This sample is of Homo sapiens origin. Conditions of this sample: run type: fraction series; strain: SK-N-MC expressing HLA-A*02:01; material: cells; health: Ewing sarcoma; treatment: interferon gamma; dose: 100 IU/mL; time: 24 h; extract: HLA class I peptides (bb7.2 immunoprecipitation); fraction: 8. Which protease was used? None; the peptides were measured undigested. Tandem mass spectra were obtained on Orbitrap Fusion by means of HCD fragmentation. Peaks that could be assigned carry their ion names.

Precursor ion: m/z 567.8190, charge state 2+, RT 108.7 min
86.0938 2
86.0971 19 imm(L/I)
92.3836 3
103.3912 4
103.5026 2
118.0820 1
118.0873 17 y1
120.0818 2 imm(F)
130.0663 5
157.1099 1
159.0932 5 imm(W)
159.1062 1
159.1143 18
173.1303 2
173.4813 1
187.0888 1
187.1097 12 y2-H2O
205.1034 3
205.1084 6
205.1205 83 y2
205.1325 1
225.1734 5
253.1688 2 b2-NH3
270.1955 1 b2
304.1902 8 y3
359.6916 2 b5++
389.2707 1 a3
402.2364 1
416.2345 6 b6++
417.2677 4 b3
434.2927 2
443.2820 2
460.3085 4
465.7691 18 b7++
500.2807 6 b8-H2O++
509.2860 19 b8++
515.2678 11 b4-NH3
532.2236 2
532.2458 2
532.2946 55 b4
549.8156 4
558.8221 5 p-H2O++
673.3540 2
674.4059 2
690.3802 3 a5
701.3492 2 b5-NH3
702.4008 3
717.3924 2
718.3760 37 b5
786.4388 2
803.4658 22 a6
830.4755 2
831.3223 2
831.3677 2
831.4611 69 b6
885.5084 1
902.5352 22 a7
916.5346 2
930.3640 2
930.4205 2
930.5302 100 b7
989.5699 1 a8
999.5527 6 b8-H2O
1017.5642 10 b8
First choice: RLFDWLVSV
Confidence: very high, 99%
PTMs: none
Molecular formula: C55H83N13O13
Theoretical neutral mass: 1133.6233 Da
Matched intensity: 85%
Backbone bonds with an ion: 7 of 8
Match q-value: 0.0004
Protein match: Unconventional myosin-XIX (MYO19, Q96H55)
Residues: 386-394
Taxon: Homo sapiens